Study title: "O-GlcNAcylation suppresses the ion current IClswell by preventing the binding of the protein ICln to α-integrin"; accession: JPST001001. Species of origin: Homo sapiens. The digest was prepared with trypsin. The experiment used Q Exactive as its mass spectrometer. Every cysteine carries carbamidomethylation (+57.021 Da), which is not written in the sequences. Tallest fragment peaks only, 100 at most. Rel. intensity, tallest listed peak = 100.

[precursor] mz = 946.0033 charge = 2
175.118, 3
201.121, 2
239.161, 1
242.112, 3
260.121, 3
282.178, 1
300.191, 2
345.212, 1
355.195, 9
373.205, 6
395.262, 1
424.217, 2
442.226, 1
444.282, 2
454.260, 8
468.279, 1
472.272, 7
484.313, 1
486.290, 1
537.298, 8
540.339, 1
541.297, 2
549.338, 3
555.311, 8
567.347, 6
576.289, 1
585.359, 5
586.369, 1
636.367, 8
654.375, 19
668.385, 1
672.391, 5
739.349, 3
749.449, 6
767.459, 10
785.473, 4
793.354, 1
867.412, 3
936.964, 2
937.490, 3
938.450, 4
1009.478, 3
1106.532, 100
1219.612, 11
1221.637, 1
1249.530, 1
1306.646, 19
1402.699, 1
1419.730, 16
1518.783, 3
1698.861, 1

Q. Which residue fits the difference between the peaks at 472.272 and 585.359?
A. It works out to 113.087, which fits leucine or isoleucine (L/I) (residue mass 113.084).

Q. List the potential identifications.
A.
1. TASLVLSLPAAQYCLQR (confidence 99%)

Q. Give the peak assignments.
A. 175.12 = y1 | 201.12 = int SL | 242.11 = b3-H2O | 260.12 = b3 | 282.18 = int LPA | 300.19 = int SLV | 345.21 = a4 | 355.20 = b4-H2O | 373.21 = b4 | 454.26 = b5-H2O | 472.27 = b5 | 567.35 = b6-H2O | 576.29 = y4 | 585.36 = b6 | 654.38 = b7-H2O | 672.39 = b7 | 739.35 = y5 | 767.46 = b8-H2O | 785.47 = b8 | 867.41 = y6 | 937.49 = p-NH3++ | 938.45 = y7 | 1009.48 = y8 | 1106.53 = y9 | 1219.61 = y10 | 1306.65 = y11 | 1402.70 = y12-NH3 | 1419.73 = y12 | 1518.78 = y13 | 1698.86 = b16-H2O